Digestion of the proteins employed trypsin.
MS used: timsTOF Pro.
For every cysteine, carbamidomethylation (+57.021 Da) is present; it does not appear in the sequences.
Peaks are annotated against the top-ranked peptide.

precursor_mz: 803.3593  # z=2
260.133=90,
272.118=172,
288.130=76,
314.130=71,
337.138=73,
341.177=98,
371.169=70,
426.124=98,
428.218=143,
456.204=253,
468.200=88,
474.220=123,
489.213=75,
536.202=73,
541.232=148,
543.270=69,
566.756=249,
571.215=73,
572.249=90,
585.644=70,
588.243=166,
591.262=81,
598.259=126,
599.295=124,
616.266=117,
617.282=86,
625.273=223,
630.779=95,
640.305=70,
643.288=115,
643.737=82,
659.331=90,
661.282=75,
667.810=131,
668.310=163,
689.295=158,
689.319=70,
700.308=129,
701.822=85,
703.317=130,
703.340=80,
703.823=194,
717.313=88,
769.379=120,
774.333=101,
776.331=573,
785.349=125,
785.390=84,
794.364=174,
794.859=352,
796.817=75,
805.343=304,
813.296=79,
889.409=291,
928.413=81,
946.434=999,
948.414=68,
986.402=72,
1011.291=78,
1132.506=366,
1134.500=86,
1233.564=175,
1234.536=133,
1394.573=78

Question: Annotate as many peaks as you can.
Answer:
428.218  y4+
588.243  y5+
689.295  y6+
776.331  y7+
889.409  y8+
946.434  y9+
1132.506  y10+
566.756  y10++
1233.564  y11+
617.282  y11++
667.810  y12++
703.340  y13++
272.118  b3+
474.220  b5+
717.313  b7+
571.215  y5-NH3+
928.413  y9-H2O+
456.204  b5-H2O+
689.319  a7+
794.364  precursor-H2O++
794.859  precursor-NH3++
288.130  TW internal
668.310  y12++ isotope

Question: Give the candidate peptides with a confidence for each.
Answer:
1) EAATTWGLSTCSHGK (99%)

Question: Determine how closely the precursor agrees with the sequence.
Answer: The theoretical m/z is 803.3699, which gives an error of -13.2 ppm.

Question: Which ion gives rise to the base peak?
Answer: The annotation at m/z 946.434 is y9+, which stands for the last 9 residues (GLSTCSHGK), charge 1+.

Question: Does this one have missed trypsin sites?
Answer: The peptide contains none.

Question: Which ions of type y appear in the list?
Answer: y4, y5, y6, y7, y8, y9, y10, y11, y12 and y13.